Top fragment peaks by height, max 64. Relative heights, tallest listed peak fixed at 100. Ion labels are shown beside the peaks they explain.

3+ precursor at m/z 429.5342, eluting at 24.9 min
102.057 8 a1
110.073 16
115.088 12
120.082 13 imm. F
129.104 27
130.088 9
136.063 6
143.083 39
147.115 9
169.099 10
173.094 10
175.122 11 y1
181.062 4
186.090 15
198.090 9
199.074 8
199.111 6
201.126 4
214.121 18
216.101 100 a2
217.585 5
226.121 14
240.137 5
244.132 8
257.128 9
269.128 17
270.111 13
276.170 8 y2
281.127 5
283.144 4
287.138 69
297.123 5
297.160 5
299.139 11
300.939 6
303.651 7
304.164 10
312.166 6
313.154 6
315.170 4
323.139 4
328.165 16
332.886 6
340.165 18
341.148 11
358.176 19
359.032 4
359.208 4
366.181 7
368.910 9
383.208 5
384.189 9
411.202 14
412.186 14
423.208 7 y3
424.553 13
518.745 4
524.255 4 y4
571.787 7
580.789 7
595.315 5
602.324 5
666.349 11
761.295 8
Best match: ENEKFDTM[+15.9949]TR
ID confidence: 90%
Modified residues: oxidation on M8; Molecular formula: C52H83N15O21S; Precursor error: +15.4 ppm; Explained intensity: 20%; Bonds covered: 4 of 9; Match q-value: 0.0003; Precursor neutral mass: 1285.581 Da

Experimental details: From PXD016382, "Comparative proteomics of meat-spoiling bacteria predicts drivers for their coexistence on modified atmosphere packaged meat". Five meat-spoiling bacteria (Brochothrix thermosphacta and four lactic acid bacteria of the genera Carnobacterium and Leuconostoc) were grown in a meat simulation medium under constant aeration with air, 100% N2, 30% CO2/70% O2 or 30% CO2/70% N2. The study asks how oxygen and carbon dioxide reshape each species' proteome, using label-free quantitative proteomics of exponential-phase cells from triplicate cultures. Experimental condition: material: bacterial cells; medium: meat simulation medium; time: exponential growth phase. Proteolysis: trypsin. MS/MS on Q Exactive HF-X, fragmentation by HCD.